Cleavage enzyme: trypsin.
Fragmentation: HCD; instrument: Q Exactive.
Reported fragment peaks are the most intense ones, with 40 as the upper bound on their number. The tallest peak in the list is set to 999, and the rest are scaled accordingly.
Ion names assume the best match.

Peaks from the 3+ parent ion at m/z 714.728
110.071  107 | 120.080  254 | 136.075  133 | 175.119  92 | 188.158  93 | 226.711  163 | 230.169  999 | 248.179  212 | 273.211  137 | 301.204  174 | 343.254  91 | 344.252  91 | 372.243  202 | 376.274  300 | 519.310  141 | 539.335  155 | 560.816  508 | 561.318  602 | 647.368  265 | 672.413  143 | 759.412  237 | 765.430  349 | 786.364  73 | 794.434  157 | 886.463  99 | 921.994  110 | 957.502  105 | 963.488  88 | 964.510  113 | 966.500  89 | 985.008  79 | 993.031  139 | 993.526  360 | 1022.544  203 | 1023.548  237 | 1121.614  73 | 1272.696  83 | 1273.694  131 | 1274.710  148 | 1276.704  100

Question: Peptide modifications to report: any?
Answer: Yes, list a TMT 6/10/11-plex tag on the N-terminus and a TMT 6/10/11-plex tag on K15.

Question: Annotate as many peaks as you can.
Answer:
mz,ion
230.169,cleaved tag
561.318,y8^2+ M+1
560.816,y8^2+
765.430,y4
376.274,y1
647.368,b4
120.080,imm(F)
1023.548,b7 M+1
1022.544,b7
372.243,b2
301.204,b1
794.434,b5
539.335,y2
519.310,b3
273.211,a1
136.075,imm(Y)

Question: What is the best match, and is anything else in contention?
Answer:
1) (+229.16)-AAFQFIDAGARPEYK(+229.16) (99%)